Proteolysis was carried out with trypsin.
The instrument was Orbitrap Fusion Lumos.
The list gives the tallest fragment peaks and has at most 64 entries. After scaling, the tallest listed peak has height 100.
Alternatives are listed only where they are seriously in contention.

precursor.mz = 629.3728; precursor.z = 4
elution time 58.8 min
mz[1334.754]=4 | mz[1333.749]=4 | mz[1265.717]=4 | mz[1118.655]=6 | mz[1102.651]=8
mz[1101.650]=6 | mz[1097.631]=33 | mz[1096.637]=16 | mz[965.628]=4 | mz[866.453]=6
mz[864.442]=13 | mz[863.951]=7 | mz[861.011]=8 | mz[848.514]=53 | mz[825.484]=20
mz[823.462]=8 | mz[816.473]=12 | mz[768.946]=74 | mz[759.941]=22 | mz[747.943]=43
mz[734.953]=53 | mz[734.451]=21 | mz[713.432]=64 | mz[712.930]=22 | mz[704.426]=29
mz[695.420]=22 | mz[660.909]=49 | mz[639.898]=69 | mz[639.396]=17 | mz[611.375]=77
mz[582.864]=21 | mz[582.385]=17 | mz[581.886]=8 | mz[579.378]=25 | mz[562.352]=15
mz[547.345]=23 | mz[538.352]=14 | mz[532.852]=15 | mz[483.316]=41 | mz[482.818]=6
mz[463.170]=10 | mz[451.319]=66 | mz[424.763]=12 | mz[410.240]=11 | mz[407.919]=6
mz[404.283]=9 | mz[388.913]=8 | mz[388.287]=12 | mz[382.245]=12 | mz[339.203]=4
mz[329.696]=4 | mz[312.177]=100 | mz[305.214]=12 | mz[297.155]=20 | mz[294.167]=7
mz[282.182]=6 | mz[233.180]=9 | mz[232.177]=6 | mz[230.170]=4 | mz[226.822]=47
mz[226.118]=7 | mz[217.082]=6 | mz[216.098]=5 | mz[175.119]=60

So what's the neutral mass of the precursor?
Using (m/z − 1.00728) × 4, the mass is 2513.462 Da.

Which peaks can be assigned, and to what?
451.319 [y1] | 579.378 [y2] | 965.628 [b3] | 483.316 [b3 2+] | 547.345 [b4 2+] | 582.864 [b5 2+] | 611.375 [b6 2+] | 660.909 [b7 2+] | 704.426 [b8 2+] | 768.946 [b9 2+] | 825.484 [b10 2+] | 861.011 [b11 2+] | 562.352 [y2-NH3] | 695.420 [b8-H2O 2+] | 759.941 [b9-H2O 2+] | 305.214 [whole tag]

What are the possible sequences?
(tmtpro)-K(tmtpro)LDQAGVSELATNQK(tmtpro)
Assignment confidence: 0.99